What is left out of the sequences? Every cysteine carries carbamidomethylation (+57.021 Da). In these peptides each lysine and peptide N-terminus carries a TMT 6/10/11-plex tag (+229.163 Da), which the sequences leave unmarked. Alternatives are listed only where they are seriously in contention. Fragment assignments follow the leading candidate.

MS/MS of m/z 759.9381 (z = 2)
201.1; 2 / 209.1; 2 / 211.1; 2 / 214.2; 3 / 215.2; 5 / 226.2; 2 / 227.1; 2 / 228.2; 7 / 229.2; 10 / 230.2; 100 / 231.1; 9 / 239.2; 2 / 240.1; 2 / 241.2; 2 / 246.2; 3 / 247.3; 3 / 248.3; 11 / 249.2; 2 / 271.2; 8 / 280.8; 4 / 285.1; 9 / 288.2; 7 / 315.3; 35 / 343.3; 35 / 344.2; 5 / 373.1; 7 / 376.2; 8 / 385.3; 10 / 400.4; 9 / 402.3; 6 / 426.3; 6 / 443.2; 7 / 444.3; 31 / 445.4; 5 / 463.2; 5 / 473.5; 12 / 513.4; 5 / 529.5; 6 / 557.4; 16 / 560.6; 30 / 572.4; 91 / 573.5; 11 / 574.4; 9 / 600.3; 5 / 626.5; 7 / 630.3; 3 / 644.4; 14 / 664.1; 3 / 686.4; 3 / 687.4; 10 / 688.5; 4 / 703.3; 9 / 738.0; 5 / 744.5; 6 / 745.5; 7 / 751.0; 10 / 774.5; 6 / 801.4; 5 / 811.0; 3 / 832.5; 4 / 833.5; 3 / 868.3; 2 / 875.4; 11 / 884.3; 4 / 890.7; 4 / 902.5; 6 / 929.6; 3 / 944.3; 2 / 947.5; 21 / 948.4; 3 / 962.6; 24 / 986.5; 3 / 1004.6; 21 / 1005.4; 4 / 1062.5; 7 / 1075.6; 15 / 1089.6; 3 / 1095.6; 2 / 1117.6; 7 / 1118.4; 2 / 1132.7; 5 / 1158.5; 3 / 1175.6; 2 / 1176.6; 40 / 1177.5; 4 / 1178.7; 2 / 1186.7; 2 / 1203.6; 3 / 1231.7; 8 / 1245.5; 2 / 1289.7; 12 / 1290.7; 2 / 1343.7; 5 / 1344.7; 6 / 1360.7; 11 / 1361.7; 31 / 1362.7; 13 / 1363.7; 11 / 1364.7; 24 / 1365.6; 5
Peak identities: 271.2 y2-17 | 288.2 y2 | 315.3 a1 | 343.3 b1 | 385.3 y3-17 | 402.3 y3 | 426.3 b2-18 | 444.3 b2 | 445.4 b2+i | 557.4 b3 | 572.4 y5 | 573.5 y5+i | 626.5 b4-18 | 644.4 b4 | 687.4 y6 | 688.5 y6+i | 745.5 b5 | 751.0 p-18^2 | 774.5 y7 | 832.5 b6 | 875.4 y8 | 929.6 b7-18 | 947.5 b7 | 948.4 b7+i | 962.6 y9 | 986.5 b8-18 | 1004.6 b8 | 1075.6 y10 | 1089.6 a9 | 1117.6 b9 | 1118.4 b9+i | 1158.5 y11-18 | 1176.6 y11 | 1177.5 y11+i | 1231.7 b10 | 1344.7 b11
Call: ITISTSDGLNIR 99%
Calculated monoisotopic mass: 1517.8616 Da | Matched intensity: 50% | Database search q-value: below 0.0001 | Protein's organism: Mus musculus | Measured neutral mass: 1517.862 Da

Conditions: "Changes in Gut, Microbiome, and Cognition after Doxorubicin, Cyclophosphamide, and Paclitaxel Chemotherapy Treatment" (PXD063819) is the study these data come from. Sampled organism(s): Mus musculus. Digest: trypsin. Mass spectrometer used: Orbitrap Eclipse. Low-resolution MS/MS; allow 0.5 m/z on fragment masses.